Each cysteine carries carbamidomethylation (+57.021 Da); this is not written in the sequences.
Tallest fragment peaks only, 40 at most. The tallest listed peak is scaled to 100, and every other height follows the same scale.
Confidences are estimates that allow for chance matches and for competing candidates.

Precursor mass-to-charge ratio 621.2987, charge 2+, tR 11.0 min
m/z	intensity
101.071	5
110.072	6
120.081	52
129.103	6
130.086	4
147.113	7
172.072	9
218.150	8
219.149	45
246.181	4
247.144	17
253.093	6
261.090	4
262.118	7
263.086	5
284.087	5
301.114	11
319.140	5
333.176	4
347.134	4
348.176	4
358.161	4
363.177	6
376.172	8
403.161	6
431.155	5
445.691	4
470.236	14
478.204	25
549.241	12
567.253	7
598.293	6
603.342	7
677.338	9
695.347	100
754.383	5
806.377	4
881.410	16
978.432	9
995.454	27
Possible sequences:
#1 VFNGEPGAHDAK (0.99)
Mods: none; Molecular formula: C54H80N16O18; Monoisotopic mass: 1240.5836 Da; Error: -0.6 ppm; Source protein: Histone-lysine N-methyltransferase NSD2 (NSD2, O96028); Position in protein: 86-97
Fragment matches: imm. H 110.072 | imm. F 120.081 | y1-H2O 129.103 | y1-NH3 130.086 | y1 147.113 | int NG 172.072 | y2 218.150 | a2 219.149 | b2 247.144 | int HD 253.093 | int FN 262.118 | int NGE 301.114 | int FNG 319.140 | y3 333.176 | y7 2+ 348.176 | int PGAH 363.177 | y4 470.236 | int PGAHD 478.204 | int PGAHDA 549.241 | y6 598.293 | y7-H2O 677.338 | y7 695.347 | y8-H2O 806.377 | y9 881.410 | y10-NH3 978.432 | y10 995.454

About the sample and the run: This sample is of Homo sapiens origin. Conditions of this sample: strain: HEK293; material: cells; extract: total proteome; method: SILAC labelling; fraction: 10. The proteins had been digested by trypsin. Peptides were fragmented with HCD.